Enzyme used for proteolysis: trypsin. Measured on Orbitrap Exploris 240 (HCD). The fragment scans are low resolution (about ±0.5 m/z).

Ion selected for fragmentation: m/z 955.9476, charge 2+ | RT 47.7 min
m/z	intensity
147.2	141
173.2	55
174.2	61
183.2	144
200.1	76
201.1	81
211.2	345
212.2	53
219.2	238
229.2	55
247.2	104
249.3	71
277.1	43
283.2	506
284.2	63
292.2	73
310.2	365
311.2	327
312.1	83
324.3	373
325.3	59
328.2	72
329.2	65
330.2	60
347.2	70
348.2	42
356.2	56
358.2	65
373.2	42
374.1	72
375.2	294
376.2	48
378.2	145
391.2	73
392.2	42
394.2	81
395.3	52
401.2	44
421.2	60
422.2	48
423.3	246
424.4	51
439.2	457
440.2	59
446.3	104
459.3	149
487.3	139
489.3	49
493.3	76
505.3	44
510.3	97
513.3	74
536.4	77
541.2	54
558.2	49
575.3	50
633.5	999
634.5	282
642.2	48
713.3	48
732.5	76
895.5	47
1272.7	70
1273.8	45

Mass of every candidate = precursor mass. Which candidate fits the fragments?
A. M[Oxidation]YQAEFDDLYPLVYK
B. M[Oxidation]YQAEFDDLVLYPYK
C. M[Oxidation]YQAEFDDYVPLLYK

Answer: C
Matches (b and y ions) = 8 for A, 8 for B and 12 for C.

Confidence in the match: 99%
Annotation: y1 at 147.2; a2 at 283.2; y2-18 at 292.2; y2 at 310.2; b3-18 at 421.2; y3 at 423.3; y3 isotope at 424.4; b3 at 439.2; b3 isotope at 440.2; b4-17 at 493.3; b4 at 510.3; y4 at 536.4; y5 at 633.5; y5 isotope at 634.5; y6 at 732.5; y7 at 895.5; y10 at 1272.7; y10 isotope at 1273.8